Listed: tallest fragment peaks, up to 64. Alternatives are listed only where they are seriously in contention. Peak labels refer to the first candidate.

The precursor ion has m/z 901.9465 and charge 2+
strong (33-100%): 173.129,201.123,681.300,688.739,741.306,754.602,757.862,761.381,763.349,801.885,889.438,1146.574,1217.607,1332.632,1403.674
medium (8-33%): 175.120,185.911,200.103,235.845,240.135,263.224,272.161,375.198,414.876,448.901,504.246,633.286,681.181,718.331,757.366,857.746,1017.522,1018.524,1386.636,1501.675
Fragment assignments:
1217.607	y10+
1332.632	y11+
173.129	a2+
889.438	y7+
761.381	y6+
201.123	b2+
1146.574	y9+
757.862	y13-NH3++
1403.674	y12+
801.885	y14++
757.366	y13-H2O++
1018.524	y8+ iso1
200.103	internal AQ
375.198	y3+
504.246	y4+
633.286	y5+
1017.522	y8+
272.161	b3+
175.120	y1+
1386.636	y12-NH3+
Proposed sequence: SLAQADAEKQKEEAER [0.99]
Elemental formula: C73H123N23O30
Monoisotopic mass: 1801.8806 Da
Intensity explained: 57%
Protein's organism: Mus musculus
Neutral mass: 1801.878 Da
Stretches of unproven order: S1-L2, A14-E15

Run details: Species of origin: Mus musculus. Experimental condition: strain: C2C12; material: differentiated myotubes, mitochondrial fraction; treatment: pulsed SILAC heavy arginine and lysine; time: 6 hours labelling. Enzymatic digestion was performed using trypsin. Acquisition: HCD on Q Exactive.